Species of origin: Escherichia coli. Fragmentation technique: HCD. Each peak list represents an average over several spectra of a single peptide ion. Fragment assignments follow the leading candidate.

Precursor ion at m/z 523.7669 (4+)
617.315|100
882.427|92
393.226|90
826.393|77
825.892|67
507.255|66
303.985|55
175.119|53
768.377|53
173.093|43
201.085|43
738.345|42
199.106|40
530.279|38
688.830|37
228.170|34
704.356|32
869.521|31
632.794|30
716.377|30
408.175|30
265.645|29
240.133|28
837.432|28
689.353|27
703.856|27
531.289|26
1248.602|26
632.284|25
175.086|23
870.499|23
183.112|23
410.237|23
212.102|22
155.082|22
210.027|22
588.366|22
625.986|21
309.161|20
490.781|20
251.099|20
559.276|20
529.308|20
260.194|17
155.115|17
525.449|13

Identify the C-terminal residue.
R, arginine.

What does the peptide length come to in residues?
17 residues.

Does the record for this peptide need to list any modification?
None.

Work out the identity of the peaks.
y1 175.119
y3 393.226
y4 530.279
y4^2 265.645
y5 617.315
y5^2 309.161
y6 716.377
y11^2 703.856
y12^2 768.377
y13^2 825.892
y14^2 882.427
b10^2 632.284
b11^2 688.830
b12^2 738.345
b2-NH3 183.112
b9-NH3^2 559.276
int AE-CO 173.093
int AE 201.085
y4 M+1 531.289
b10^2 M+1 632.794
y11^2 M+1 704.356
y13^2 M+1 826.393

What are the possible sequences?
KAELDEYREELVSHFAR (prob. 99%)

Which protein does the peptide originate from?
Z-ring associated protein G (zapG, P0ADW3), residues 42 to 58.

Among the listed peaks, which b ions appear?
b10, b11 and b12.